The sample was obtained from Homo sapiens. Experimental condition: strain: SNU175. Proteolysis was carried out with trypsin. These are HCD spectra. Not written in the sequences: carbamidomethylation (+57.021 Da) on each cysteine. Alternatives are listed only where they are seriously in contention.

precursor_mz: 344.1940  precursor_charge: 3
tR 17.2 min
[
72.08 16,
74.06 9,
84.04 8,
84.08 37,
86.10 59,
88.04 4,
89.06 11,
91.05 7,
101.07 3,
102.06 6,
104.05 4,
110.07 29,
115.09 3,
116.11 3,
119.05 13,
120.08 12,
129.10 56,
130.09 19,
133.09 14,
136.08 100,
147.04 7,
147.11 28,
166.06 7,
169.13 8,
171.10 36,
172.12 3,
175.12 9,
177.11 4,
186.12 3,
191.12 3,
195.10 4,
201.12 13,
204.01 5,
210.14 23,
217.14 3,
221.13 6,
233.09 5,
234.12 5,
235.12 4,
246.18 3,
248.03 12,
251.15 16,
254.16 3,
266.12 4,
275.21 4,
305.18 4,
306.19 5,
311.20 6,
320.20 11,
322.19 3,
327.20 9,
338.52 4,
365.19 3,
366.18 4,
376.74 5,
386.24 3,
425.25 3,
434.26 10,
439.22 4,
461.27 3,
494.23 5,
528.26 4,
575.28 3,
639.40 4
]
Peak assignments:
147.11  y1 +K
74.06  y1²⁺
275.21  y2 +K
639.40  y5 +HQV
320.20  y5²⁺
376.74  y6²⁺ +L
434.26  y7²⁺ +D
129.10  y1-H2O
130.09  y1-NH3
425.25  y7-H2O²⁺
338.52  precursor-NH3³⁺
251.15  internal-LH
266.12  internal-HQ
365.19  internal-HQV
366.18  internal-DLH
494.23  internal-DLHQ
72.08  immonium V
84.04  immonium Q-NH3
84.08  immonium K-NH3
86.10  immonium L/I
88.04  immonium D
101.07  immonium Q
110.07  immonium H
136.08  immonium Y
Assignment: YDLHQVKK (prob. 0.98)
Theoretical neutral mass: 1029.5607 Da; Precursor mass error: -0.5 ppm; Species: Homo sapiens; Order not shown by the fragments: H4-V6